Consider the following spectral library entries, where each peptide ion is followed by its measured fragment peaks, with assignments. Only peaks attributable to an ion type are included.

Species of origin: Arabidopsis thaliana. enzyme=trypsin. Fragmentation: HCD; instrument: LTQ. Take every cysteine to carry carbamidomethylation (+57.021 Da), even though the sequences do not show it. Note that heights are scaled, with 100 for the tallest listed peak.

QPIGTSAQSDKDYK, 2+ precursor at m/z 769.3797
129.102 14 y1-H2O
130.086 6 y1-NH3
136.076 5 imm. Y
147.113 15 y1
208.108 15 b2-H2O
209.092 7 b2-NH3
310.175 49 y2
322.175 5 b3-NH3
339.202 6 b3
379.198 6 b4-NH3
425.203 10 y3
480.245 11 b5-NH3
553.297 12 y4
566.294 9 b6-H2O
600.280 10 y11 2+
605.788 9 b12-H2O 2+
687.321 6 b13-H2O 2+
755.357 10 y6
760.372 81 parent-H2O 2+
760.870 100 parent-NH3 2+
883.414 5 y7
954.452 9 y8
967.447 6 b10-H2O
1041.486 14 y9
1199.554 10 y11
1210.564 7 b12-H2O
1211.555 14 b12-NH3
1312.631 7 y12
Match confidence: 99%

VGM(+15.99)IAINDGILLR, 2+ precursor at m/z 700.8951
129.102 39 a2
175.119 44 y1
304.132 91 b3
457.279 33 y8 2+
571.397 41 y5
800.461 75 y7
913.544 76 y8
984.583 100 y9
1097.674 38 y10
Match confidence: 90%

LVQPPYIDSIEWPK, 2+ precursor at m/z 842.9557
101.071 69 imm. Q
129.102 8 y1-H2O
136.076 16 imm. Y
147.113 7 y1
159.091 12 imm. W
185.164 58 a2
213.159 38 b2
226.155 7 y2-H2O
228.134 13 internal VQ
233.128 20 internal PY-CO
244.165 52 y2
261.122 14 internal PY
341.218 27 b3
358.174 6 internal PPY
430.245 15 y3
471.260 8 internal PPYI
586.286 10 internal PPYID
624.318 18 y10 2+
672.844 100 y11 2+
727.867 15 y12-H2O 2+
728.368 18 y12-H2O 2+ iso1
759.403 10 y6
874.427 18 y7
987.511 10 y8
1247.629 20 y10
1344.679 46 y11
Match confidence: 99%

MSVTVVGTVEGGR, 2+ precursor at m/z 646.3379
104.053 15 imm. M
173.128 17 internal VT-CO
175.119 27 y1
201.068 19 b2-H2O
201.123 28 internal VT
219.079 24 b2
289.162 17 y3
300.136 33 b3-H2O
401.184 38 b4-H2O
418.205 11 y4
419.194 16 b4
500.254 19 b5-H2O
618.319 13 y6
675.341 90 y7
774.409 100 y8
873.475 31 y9
974.526 43 y10
Match confidence: 99%

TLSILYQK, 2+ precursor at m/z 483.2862
101.071 19 imm. Q
129.102 43 y1-H2O
130.086 13 y1-NH3
136.075 53 imm. Y
147.112 26 y1
187.144 100 a2
215.139 19 b2
258.145 10 y2-NH3
275.171 14 y2
314.207 9 internal LSI
438.237 11 y3
551.320 11 y4
751.437 26 y6
Match confidence: 99%